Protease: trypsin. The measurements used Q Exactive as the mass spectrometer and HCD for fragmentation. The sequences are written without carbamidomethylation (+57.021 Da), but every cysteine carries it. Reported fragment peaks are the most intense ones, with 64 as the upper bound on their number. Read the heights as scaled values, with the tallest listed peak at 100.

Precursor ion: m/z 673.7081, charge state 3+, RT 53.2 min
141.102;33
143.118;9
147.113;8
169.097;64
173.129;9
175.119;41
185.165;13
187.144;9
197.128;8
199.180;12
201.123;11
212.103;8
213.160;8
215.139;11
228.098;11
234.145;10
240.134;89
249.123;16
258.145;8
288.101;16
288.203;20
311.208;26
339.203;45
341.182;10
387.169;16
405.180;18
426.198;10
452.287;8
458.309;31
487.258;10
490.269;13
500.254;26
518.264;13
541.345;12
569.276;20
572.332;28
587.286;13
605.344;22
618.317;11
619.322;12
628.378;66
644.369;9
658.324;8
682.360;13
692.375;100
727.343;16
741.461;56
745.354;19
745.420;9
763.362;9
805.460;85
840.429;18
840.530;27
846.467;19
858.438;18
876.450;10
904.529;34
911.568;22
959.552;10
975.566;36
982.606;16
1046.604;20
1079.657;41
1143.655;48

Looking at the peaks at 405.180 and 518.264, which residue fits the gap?
The residue matching the gap of 113.084 is leucine or isoleucine (L/I), residue mass 113.084.

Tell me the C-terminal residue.
Residue: arginine (R).

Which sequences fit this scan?
VGM(ox)TISASIPAAVISM(ox)GIIR
Est. probability: 99%

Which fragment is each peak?
692.375	y6
240.134	b3-CH4SO
805.460	y7
628.378	y6-CH4SO
169.097	int. PA
741.461	y7-CH4SO
1143.655	y11
339.203	int. PAAV
1079.657	y11-CH4SO
175.119	y1
975.566	y9
904.529	y8
141.102	int. PA-CO
458.309	y4
572.332	y11 2+
840.530	y8-CH4SO
500.254	b5-H2O
605.344	y5
911.568	y9-CH4SO
1046.604	y10
288.203	y2
745.354	b8-H2O
858.438	b9-H2O
405.180	b4
982.606	y10-CH4SO
387.169	b4-H2O
185.165	int. VI-CO
587.286	b6-H2O
490.269	a5
518.264	b5
541.345	y5-CH4SO
201.123	int. IS
215.139	int. TI
341.182	b4-CH4SO
876.450	b9
173.129	int. IS-CO
187.144	int. TI-CO
763.362	b8
197.128	int. TI-H2O
452.287	int. PAAVI
213.160	int. VI
658.324	b7-H2O

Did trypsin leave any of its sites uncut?
Missed cleavages: none.

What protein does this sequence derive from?
Putative oligopeptide transporter, OPT family (SAMN05660923_01212, A0A1H2WBL2, Tepidimicrobium xylanilyticum), residues 47 to 66.

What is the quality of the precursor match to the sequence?
With a calculated m/z of 673.7041, the error comes to +6.0 ppm.